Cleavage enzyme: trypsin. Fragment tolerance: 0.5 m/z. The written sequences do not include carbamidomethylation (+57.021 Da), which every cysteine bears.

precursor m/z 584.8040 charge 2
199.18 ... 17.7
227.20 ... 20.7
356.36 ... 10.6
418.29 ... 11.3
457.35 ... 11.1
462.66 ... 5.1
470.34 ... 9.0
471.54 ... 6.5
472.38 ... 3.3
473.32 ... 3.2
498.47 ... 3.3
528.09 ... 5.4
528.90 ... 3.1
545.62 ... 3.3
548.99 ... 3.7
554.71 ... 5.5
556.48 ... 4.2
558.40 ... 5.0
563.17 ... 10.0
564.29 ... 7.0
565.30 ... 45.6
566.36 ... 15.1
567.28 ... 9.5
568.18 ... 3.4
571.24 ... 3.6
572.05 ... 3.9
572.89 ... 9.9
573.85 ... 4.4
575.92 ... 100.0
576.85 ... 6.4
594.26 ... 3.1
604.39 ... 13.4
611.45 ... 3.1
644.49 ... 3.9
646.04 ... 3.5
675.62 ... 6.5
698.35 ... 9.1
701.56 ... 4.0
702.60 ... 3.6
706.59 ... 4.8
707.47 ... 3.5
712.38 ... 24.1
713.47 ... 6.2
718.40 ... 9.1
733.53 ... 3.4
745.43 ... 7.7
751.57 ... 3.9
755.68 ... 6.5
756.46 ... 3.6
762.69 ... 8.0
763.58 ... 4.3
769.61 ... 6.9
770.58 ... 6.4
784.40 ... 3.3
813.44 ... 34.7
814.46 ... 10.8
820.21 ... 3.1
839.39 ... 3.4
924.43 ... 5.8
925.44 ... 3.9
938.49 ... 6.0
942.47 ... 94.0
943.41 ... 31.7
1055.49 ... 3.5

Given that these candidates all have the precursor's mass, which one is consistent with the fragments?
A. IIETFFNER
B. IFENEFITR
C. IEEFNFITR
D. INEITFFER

A, that is, IIETFFNER. b and y ions matched: 13 for A, 2 for B, 2 for C and 6 for D.

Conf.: confident
Assignments:
a2 199.18
b2 227.20
b3 356.36
y3 418.29
b4 457.35
y4 565.30
y4 13C 566.36
precursor-H2O^2 575.92
b5 604.39
y5 712.38
y5 13C 713.47
b6-H2O 733.53
b6 751.57
y6 813.44
y6 13C 814.46
y7-H2O 924.43
y7 942.47
y7 13C 943.41
y8 1055.49